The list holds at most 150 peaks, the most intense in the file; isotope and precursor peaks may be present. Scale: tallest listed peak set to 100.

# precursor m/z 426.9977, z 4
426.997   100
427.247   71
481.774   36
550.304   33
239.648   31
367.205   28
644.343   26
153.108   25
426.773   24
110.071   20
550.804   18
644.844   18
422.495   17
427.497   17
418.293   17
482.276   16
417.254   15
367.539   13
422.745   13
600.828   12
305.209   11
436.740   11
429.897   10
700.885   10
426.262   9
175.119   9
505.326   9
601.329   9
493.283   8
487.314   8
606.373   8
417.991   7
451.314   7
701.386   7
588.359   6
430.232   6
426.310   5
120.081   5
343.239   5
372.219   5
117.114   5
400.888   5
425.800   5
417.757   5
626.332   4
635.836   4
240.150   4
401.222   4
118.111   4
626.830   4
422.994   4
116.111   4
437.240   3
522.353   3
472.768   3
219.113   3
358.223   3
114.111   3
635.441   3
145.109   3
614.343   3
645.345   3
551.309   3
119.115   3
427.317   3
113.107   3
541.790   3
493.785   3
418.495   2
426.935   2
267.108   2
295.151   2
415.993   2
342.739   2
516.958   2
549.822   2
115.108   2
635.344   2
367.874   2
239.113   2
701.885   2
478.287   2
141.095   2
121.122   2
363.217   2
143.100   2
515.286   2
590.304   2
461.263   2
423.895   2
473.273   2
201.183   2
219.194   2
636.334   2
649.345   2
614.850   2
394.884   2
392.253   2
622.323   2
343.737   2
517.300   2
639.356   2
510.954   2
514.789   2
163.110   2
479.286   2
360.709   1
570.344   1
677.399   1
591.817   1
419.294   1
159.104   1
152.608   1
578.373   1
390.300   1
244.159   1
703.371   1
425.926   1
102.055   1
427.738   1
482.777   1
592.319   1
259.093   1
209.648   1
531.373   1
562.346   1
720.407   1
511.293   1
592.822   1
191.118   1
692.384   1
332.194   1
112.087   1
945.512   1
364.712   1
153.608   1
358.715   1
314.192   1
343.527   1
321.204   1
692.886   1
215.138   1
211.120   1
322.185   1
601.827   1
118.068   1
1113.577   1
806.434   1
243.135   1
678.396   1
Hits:
#1 [iTRAQ8plex]-LSTHELLEFRR (99%)
Molecular formula: C69[13C]7H125N22[15N]O21
Bond coverage: 9 of 10
Source protein: Clathrin heavy chain (PTTT1_LOCUS16093, A0A8J9S6R4)
Protein positions: 30-40
Organism: Phaeodactylum tricornutum
Observed mass: 1703.962 Da
Order taken from the database: F9-R10
Peak annotations: immonium E = 102.055; immonium H = 110.071; immonium R-NH3 = 112.087; tag reporter = 113.107; tag reporter = 114.111; tag reporter = 115.108; tag reporter = 116.111; tag reporter = 117.114; tag reporter = 118.111; tag reporter = 119.115; tag reporter = 121.122; y1 = 175.119; TH-CO internal = 211.120; EL-CO internal = 215.138; TH internal = 239.113; y3++ = 239.648; y3++ isotope = 240.150; EL internal = 243.135; HE internal = 267.108; whole tag = 305.209; y2-NH3 = 314.192; y5++ = 360.709; b4-H2O++ = 363.217; y8+++ = 367.205; y8+++ isotope = 367.539; y8+++ 2nd isotope = 367.874; b4++ = 372.219; a1 = 390.300; y9+++ = 400.888; y9+++ isotope = 401.222; y6++ = 417.254; y6++ isotope = 417.757; b1 = 418.293; b1 isotope = 419.294; precursor-H2O++++ = 422.495; precursor-NH3++++ = 422.745; precursor-NH3++++ isotope = 422.994; precursor++++ = 426.997; precursor++++ isotope = 427.247; precursor++++ 2nd isotope = 427.497; y10+++ = 429.897; y10+++ isotope = 430.232; b5++ = 436.740; b5++ isotope = 437.240; y3-NH3 = 461.263; y7-H2O++ = 472.768; y7-H2O++ isotope = 473.273; y3 = 478.287; y7++ = 481.774; y7++ isotope = 482.276; y7++ 2nd isotope = 482.777; b2-H2O = 487.314; b6++ = 493.283; b6++ isotope = 493.785; b2 = 505.326; b10+++ = 510.954; b10+++ isotope = 511.293; y8-NH3++ = 541.790; b7++ = 549.822; y8++ = 550.304; y8++ isotope = 550.804; y8++ 2nd isotope = 551.309; a3 = 578.373; b3-H2O = 588.359; y4-NH3 = 590.304; y9-H2O++ = 591.817; y9-H2O++ isotope = 592.319; y9-H2O++ 2nd isotope = 592.822; y9++ = 600.828; y9++ isotope = 601.329; y9++ 2nd isotope = 601.827; b3 = 606.373; b8++ = 614.343; b8++ isotope = 614.850; y10-H2O++ = 635.344; y10-NH3++ = 635.836; y10-NH3++ isotope = 636.334; y10++ = 644.343; y10++ isotope = 644.844; y10++ 2nd isotope = 645.345; y5 = 720.407; y7-NH3 = 945.512

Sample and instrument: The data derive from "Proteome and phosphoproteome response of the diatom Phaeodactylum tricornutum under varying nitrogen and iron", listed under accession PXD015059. The sample was prepared from Phaeodactylum tricornutum. Experimental condition: material: cells. The sample was digested using trypsin. The instrument was LTQ Orbitrap Velos.